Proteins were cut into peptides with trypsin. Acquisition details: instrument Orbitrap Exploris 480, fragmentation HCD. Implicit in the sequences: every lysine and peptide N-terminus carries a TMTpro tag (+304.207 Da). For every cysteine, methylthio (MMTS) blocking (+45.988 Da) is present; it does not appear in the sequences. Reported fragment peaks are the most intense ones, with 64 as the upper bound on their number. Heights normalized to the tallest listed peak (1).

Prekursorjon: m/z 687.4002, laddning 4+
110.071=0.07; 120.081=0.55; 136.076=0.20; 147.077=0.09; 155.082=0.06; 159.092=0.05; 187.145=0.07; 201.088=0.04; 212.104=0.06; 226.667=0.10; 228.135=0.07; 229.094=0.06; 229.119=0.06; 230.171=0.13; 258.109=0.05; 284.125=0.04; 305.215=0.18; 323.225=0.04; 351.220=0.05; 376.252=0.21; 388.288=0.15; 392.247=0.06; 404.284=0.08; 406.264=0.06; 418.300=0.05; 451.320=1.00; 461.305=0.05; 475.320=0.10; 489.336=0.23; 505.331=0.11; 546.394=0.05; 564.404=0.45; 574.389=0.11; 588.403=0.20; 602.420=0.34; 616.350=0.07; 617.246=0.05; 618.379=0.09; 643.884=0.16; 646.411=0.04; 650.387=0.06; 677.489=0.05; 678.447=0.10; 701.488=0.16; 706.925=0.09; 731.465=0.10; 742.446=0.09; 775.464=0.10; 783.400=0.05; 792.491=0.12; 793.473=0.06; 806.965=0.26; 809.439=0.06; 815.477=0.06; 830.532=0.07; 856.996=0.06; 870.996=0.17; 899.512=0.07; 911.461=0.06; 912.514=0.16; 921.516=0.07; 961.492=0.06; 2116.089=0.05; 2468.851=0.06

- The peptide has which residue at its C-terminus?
  Lysine, written K.

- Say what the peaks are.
  internal-AE (201.088), internal-LN (228.135), internal-NN (229.094), internal-VE (229.119), internal-EQ (258.109), tag ion (305.215), b1 (376.252), y1 (451.320), b2 (489.336), y2-H2O (546.394), y2 (564.404), b3 (602.420), b9++ (650.387), y3 (678.447), b4 (701.488), b10++ (706.925), b11++ (742.446), y4-NH3 (775.464), y4 (792.491), b12++ (806.965), b5 (830.532), b13++ (870.996), b14-H2O++ (912.514), b14++ (921.516)

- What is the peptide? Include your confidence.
  - ALIVEPSRELAEQTLNNIK	confident, 99%

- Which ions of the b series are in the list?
  b1, b2, b3, b4, b5, b9, b10, b11, b12, b13 and b14.

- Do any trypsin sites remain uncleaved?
  1, namely after R8.

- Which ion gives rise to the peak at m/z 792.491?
  m/z 792.491 is y4: the last 4 residues (NNIK), charge 1+.

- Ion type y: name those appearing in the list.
  y1, y2, y3 and y4.